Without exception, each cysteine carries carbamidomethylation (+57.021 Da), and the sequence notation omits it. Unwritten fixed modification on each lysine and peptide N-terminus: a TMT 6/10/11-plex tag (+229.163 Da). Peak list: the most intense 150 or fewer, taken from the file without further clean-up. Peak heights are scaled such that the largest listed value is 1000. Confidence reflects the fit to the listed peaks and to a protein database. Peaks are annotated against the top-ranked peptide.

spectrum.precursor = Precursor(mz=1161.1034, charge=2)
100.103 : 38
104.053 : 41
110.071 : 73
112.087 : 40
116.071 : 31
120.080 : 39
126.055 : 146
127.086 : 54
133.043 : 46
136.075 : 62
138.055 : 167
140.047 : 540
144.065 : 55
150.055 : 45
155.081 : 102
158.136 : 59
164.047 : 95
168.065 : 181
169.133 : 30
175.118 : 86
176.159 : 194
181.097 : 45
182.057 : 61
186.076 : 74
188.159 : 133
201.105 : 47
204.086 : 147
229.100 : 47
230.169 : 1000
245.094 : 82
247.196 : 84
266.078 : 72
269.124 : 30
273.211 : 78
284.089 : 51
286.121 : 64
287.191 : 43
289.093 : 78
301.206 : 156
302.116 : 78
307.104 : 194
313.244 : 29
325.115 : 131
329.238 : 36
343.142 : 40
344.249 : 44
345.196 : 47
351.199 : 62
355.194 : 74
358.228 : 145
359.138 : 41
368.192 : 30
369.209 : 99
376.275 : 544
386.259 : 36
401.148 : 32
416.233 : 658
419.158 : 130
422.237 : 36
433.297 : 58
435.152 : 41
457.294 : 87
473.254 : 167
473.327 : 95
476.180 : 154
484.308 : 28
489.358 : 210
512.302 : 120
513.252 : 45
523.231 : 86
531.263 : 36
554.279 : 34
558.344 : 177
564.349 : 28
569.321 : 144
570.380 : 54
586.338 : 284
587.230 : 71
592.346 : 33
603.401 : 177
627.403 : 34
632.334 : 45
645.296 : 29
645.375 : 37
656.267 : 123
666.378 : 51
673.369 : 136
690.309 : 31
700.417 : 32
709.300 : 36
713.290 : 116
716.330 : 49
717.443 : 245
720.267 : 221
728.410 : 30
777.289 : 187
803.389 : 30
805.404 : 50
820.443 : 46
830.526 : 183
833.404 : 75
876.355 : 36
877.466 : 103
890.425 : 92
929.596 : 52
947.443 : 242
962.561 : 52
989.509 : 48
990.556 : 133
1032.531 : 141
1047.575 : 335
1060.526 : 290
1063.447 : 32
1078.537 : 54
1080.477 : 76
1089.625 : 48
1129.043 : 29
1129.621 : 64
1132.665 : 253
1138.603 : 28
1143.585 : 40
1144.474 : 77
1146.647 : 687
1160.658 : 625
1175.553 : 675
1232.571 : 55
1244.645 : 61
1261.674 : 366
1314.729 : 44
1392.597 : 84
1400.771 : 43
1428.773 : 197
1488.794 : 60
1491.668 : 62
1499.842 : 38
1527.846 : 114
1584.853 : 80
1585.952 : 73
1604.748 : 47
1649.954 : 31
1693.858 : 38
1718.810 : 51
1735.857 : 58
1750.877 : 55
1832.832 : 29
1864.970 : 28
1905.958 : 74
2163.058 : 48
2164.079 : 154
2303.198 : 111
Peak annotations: 376.28: y1; 489.36: y2; 603.40: y3; 717.44: y4; 830.53: y5; 929.60: y6; 1089.63: y7; 1146.65: y8; 1261.67: y9; 1488.79: y12; 1735.86: y14; 1905.96: y16; 301.21: b1; 416.23: b2; 473.25: b3; 586.34: b4; 673.37: b5; 833.40: b6; 890.43: b7; 947.44: b8; 1060.53: b9; 1175.55: b10; 1232.57: b11; 1392.60: b12; 1491.67: b13; 1604.75: b14; 1718.81: b15; 1832.83: b16; 700.42: y4-NH3; 1129.62: y8-NH3; 1244.65: y9-NH3; 273.21: a1; 558.34: a4; 645.38: a5; 805.40: a6; 1032.53: a9; 133.04: imm(C(cam)); 230.17: tag ion
Best match: ADGLSCGGIDGCVLNNLK [99%]
PTMs: only the fixed ones | Monoisotopic mass: 2320.1921 Da | Precursor error: +0.1 ppm | Protein: EGF-like domain-containing protein (NEMVEDRAFT_v1g216821, A7SSL3) | Location: 491-508 | Organism: Nematostella vectensis

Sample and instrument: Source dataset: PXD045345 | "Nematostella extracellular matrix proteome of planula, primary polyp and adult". Material from Nematostella vectensis was analysed. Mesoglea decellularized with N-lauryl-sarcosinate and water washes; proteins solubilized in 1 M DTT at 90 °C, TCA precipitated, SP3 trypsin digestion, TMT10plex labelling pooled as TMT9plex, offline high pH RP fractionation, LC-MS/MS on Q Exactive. The digest was prepared with trypsin. MS/MS acquired on Q Exactive.